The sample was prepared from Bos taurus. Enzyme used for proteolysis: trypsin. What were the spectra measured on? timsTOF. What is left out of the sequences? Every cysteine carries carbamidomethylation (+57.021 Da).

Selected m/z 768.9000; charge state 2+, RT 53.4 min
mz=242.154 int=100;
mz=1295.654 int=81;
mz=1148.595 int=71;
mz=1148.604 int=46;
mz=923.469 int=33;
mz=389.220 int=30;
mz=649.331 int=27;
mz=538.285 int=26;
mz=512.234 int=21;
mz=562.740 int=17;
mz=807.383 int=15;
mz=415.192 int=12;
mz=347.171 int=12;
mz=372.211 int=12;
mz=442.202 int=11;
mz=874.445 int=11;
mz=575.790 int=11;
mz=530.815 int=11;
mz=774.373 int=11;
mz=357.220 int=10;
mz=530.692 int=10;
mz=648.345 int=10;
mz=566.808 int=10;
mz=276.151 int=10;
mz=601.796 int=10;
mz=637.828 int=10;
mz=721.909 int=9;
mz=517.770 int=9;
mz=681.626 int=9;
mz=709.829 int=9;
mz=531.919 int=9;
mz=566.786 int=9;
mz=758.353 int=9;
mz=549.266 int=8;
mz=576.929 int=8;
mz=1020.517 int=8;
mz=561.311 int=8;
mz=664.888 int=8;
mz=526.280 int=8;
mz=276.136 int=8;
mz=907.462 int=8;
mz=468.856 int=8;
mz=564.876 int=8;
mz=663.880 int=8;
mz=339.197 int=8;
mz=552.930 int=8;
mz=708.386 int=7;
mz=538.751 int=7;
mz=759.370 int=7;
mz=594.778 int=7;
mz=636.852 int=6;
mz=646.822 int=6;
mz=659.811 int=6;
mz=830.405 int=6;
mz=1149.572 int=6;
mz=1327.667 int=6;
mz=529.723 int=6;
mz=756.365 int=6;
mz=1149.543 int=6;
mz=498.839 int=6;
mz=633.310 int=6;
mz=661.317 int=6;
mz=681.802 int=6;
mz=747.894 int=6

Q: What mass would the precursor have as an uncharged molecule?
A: Evaluating 2 × (m/z − 1.00728) gives 1535.785 Da.

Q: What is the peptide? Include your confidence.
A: LQFPQSQAVYVEK (prob. 0.99)

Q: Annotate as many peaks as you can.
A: 242.15 (b2), 276.14 (int QF), 276.15 (y2), 357.22 (y3-H2O), 389.22 (b3), 415.19 (int QSQA), 517.77 (y9-NH3^2), 526.28 (y9^2), 538.29 (y4), 648.35 (y11^2), 708.39 (y6), 923.47 (y8), 1148.60 (y10), 1295.65 (y11)

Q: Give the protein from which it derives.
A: Box C/D snoRNA protein 1 (ZNHIT6, F1MYH0), residues 350 to 362.